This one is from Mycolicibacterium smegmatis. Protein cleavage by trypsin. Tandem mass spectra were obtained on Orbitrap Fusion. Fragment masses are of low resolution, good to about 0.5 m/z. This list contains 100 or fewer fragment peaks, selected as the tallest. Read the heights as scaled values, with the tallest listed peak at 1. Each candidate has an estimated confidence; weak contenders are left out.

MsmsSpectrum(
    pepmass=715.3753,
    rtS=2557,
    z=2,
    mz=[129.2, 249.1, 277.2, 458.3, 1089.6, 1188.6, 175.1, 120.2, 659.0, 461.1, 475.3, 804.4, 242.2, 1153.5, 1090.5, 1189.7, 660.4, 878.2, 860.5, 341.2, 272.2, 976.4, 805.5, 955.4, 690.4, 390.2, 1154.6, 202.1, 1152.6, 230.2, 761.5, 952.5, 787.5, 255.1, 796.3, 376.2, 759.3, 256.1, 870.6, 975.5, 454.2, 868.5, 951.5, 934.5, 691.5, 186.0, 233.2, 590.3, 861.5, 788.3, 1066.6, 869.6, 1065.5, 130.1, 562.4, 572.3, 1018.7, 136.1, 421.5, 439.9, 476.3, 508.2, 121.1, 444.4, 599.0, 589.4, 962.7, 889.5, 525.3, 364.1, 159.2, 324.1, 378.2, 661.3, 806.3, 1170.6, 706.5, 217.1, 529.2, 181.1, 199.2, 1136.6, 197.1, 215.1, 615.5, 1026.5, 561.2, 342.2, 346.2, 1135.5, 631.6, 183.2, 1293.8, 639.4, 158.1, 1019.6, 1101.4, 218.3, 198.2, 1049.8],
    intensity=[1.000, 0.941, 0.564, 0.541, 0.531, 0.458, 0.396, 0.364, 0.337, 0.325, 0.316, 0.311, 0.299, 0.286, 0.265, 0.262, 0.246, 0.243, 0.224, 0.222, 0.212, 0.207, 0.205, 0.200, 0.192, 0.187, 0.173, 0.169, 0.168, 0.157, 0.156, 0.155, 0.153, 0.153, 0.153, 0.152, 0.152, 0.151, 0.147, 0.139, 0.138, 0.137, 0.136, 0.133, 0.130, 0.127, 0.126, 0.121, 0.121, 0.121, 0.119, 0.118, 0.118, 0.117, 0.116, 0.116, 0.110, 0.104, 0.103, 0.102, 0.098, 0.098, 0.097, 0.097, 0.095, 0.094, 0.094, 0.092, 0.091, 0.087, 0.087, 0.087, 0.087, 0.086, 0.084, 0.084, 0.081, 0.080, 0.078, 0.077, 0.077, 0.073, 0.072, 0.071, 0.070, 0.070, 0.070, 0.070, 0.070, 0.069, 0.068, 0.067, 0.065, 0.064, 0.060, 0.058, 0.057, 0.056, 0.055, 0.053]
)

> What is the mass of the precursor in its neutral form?
Multiplying (m/z − 1.00728) by 2 gives a neutral mass of 1428.736 Da.

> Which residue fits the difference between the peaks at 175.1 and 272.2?
The spacing comes out at 97.1. That corresponds to proline (P), residue mass 97.1.

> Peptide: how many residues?
It has 12 residues.

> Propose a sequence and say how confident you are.
LKVNDTVSDWPR
ID confidence: 99%

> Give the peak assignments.
175.1: y1
272.2: y2
458.3: y3
660.4: y5
759.3: y6
860.5: y7
975.5: y8
1089.6: y9
1188.6: y10
659.0: y11(2+)
242.2: b2
341.2: b3
158.1: y1-NH3
255.1: y2-NH3
1170.6: y10-H2O
955.4: b9-NH3
706.5: prec-H2O(2+)
159.2: Imm-W
661.3: y5 iso1
861.5: y7 iso1
1090.5: y9 iso1
1189.7: y10 iso1

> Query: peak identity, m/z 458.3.
m/z 458.3 is identified as y3, representing the last 3 residues (WPR), charge 1+.